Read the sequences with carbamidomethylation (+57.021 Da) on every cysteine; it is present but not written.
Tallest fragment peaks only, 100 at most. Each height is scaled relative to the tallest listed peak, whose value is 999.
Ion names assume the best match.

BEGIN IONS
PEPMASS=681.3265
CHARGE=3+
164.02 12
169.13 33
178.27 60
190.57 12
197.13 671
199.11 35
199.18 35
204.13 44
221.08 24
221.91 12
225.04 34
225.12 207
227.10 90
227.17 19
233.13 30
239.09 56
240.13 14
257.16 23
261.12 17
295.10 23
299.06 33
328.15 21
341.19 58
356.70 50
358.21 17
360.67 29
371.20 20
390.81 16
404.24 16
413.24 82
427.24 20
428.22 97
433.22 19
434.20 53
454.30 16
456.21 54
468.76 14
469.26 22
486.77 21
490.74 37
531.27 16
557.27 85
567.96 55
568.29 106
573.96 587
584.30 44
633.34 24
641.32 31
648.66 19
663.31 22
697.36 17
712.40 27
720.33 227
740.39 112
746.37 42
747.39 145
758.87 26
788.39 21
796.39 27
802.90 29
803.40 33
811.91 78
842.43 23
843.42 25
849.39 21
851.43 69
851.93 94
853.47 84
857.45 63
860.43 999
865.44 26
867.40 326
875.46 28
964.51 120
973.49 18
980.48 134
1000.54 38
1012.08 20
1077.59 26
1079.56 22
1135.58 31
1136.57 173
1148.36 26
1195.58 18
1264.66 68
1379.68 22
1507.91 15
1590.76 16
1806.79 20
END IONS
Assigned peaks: 204.13: y2 +GK, 341.19: y3 +H, 428.22: y4 +S, 557.27: y5 +E, 720.33: y6 +Y, 360.67: y6++, 867.40: y7 +F, 434.20: y7++, 980.48: y8 +I, 490.74: y8++, 1079.56: y9 +V, 1136.57: y10 +G, 1264.66: y11 +K, 747.39: y13++ +TQ, 811.91: y14++ +E, 860.43: y15++ +P, 573.96: y15+++, 849.39: y7-H2O, 531.27: y9-H2O++, 802.90: y14-H2O++, 851.43: y15-H2O++, 851.93: y15-NH3++, 225.12: b2-H3PO4, 865.44: b8-H3PO4, 433.22: b8-H3PO4++, 964.51: b9-H3PO4, 1077.59: b10-H3PO4, 295.10: a2, 648.66: parent-H3PO4+++, 199.11: int(PE-CO), 227.10: int(PE), 257.16: int(QK), 328.15: int(PET), 358.21: int(TQK), 413.24: int(QKGV), 456.21: int(PETQ), 584.30: int(PETQK), 641.32: int(PETQKG), 803.40: y14-H2O++ isotope
Possible sequences: {"[Acetyl]-S[Phospho]IPETQKGVIFYESHGK": "high"}
Precursor mass error: +0.9 ppm
Intensity explained: 66%
Cleavages seen: 13 of 16
Measured neutral mass: 2040.958 Da

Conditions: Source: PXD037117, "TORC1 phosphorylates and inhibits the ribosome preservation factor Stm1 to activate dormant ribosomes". Species in the dataset: Saccharomyces cerevisiae and Homo sapiens. The measurements were made on Orbitrap Fusion Lumos.